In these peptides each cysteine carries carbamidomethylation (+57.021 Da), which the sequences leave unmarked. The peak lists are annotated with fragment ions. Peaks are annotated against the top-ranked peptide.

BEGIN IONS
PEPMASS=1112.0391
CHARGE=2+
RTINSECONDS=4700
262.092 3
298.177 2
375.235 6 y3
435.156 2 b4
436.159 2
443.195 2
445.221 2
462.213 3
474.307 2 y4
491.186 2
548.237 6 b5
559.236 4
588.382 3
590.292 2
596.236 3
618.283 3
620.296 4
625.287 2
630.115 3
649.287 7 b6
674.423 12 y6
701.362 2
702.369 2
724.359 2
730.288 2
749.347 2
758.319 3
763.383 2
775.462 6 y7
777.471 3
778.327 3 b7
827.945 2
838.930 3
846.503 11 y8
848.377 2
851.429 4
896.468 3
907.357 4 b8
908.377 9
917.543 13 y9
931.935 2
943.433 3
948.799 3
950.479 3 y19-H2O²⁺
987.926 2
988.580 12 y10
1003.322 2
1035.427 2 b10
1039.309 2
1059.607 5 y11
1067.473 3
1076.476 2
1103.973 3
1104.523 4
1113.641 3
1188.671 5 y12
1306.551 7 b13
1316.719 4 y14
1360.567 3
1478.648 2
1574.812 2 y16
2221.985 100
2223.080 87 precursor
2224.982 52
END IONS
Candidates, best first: {"SSMEITEEGAEAAAATSLVISR": "firm"}
Mods: none; Monoisotopic mass: 2222.0736 Da; Mass error: -4.5 ppm; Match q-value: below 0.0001; Residues whose order the peaks leave open: S1-E4, G9-A10, S17-L18, I20-R22

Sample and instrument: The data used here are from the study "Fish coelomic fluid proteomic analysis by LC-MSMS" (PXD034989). The enzyme used for digestion was trypsin. Analysis was carried out on timsTOF Pro.